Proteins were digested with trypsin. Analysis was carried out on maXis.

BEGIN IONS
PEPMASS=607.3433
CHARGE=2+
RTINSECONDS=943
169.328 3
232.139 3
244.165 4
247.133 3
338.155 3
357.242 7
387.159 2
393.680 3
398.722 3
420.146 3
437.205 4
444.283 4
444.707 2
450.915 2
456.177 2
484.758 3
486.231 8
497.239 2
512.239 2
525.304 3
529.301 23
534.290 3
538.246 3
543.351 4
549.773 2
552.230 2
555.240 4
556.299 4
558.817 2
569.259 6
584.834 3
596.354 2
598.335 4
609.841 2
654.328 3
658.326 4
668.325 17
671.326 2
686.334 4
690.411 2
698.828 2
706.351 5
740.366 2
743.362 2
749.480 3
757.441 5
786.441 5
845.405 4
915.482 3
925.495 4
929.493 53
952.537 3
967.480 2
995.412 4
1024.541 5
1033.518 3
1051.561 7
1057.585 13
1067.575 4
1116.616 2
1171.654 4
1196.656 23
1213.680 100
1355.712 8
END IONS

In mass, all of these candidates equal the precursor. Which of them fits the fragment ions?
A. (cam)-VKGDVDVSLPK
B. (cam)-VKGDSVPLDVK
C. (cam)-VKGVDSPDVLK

A, that is, (cam)-VKGDVDVSLPK.

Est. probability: 0.85
Explained peaks:
| m/z | ion |
|---|---|
| 244.165 | y2 |
| 444.283 | y4 |
| 529.301 | y10^2+ |
| 534.290 | b10^2+ |
| 543.351 | y5 |
| 556.299 | b5 |
| 598.335 | p-H2O^2+ |
| 671.326 | b6 |
| 757.441 | y7 |
| 929.493 | y9 |
| 1057.585 | y10 |
| 1067.575 | b10 |
| 1213.680 | p |